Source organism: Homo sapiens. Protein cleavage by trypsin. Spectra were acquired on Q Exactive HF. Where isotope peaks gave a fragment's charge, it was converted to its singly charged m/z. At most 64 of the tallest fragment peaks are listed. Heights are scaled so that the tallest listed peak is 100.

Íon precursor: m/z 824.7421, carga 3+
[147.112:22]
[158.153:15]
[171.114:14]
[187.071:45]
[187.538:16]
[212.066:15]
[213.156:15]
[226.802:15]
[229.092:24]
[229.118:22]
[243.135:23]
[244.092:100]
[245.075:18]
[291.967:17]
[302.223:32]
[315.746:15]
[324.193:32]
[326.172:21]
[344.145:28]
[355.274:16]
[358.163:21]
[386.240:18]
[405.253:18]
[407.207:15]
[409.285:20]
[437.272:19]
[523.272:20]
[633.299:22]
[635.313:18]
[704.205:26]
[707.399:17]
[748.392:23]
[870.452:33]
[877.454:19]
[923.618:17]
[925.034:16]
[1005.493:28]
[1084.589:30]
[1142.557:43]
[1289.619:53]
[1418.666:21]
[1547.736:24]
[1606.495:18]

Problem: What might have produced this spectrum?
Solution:
* DAGLLDEVIQEFHQELVETMR (very strong)

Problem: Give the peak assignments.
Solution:
m/z 187.07: b2
m/z 244.09: b3
m/z 344.15: internal-DEV
m/z 407.21: y3
m/z 635.31: y5
m/z 748.39: y6
m/z 877.45: y7
m/z 1005.49: y8
m/z 1142.56: y9
m/z 1289.62: y10
m/z 1418.67: y11

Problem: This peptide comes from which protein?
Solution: Glucocorticoid modulatory element-binding protein 2 (GMEB2, Q9UKD1), residues 242 to 262.